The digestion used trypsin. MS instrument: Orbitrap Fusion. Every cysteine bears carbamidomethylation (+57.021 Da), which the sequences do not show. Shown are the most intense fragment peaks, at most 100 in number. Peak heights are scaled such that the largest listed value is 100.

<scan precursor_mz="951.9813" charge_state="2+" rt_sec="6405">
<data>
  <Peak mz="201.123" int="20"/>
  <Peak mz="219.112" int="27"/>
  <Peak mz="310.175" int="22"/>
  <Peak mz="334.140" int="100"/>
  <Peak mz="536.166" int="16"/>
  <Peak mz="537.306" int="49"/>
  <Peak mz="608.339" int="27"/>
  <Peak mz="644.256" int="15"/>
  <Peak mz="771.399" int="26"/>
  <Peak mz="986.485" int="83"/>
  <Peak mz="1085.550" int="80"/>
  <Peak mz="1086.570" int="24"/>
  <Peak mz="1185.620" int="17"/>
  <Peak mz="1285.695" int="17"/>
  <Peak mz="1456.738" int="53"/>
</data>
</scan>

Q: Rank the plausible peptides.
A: {"FADIGNTVVSQYAGGIYK": "high, 99%"}

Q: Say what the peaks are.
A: int(TV) = 201.12, b2 = 219.11, y2 = 310.18, b3 = 334.14, y5 = 537.31, y6 = 608.34, y7 = 771.40, y9 = 986.49, y10 = 1085.55, y12 = 1285.70, y14 = 1456.74

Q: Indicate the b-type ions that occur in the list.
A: b2 and b3.

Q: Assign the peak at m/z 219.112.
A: Peak m/z 219.112 -> b2: the first 2 residues (FA), charge 1+.

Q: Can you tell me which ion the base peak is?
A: At m/z 334.140 the ion is b3, which denotes the first 3 residues (FAD), charge 1+.